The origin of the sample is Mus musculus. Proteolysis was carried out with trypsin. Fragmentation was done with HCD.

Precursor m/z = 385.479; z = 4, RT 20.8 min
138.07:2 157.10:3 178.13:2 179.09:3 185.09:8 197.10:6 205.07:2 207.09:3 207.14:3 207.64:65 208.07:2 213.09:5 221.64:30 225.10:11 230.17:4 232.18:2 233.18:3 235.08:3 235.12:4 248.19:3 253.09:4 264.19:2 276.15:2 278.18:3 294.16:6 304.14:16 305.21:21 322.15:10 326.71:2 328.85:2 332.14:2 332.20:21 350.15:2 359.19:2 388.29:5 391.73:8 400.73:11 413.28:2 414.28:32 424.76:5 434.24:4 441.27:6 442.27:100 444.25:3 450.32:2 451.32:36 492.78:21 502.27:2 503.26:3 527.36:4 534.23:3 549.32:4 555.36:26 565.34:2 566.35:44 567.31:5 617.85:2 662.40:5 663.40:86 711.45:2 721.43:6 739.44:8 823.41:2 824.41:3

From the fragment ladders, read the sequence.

The precursor ion (m/z 385.479, charge 4+) has a neutral mass of 1537.887 Da.

The y ions, taken from the C-terminus, build up from water plus a proton (19.018):
y1 451.32: +432.30 = K(+304.21)
y2 566.35: +115.03 = D
y3 663.40: +97.05 = P
Spacing between the final y ion and MH+: 875.49 = an open gap

Beginning at a proton (1.007), read the b ions from the N-terminus:
b1 442.27: +441.26 = H with the terminal +304.21
b2 555.36: +113.09 = L/I
b4 739.44: +184.08 = a gap that may be P + S (this step gives no order)

b 739.44 plus y 663.40 differs from the neutral mass plus two protons by 137.06 = H

Combined: [+304.2071]-HL[gap 184.08]HPDK[+304.2071]. These steps give only the mass of each gap. L is written for L/I.

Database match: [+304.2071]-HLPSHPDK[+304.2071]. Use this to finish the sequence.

Gap 184.08 -> PS (184.085)
The whole peptide comes to 1537.886 Da, against 1537.887 measured.

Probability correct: 99%
Peak labels: 451.32 (y1), 566.35 (y2), 663.40 (y3), 332.20 (y3^2), 400.73 (y4^2), 444.25 (y5^2), 492.78 (y6^2), 328.85 (y6^3), 549.32 (y7^2), 442.27 (b1), 221.64 (b1^2), 555.36 (b2), 278.18 (b2^2), 326.71 (b3^2), 739.44 (b4), 391.73 (y4-18^2), 721.43 (b4-18), 414.28 (a1), 527.36 (a2), 711.45 (a4), 157.10 (int. PS-28), 185.09 (int. PS), 197.10 (int. SH-28), 207.09 (int. SH-18), 213.09 (int. PD), 225.10 (int. SH), 235.12 (int. HP), 304.14 (int. PSH-18), 322.15 (int. PSH), 350.15 (int. HPD), 534.23 (int. PSHPD), 305.21 (tag ion)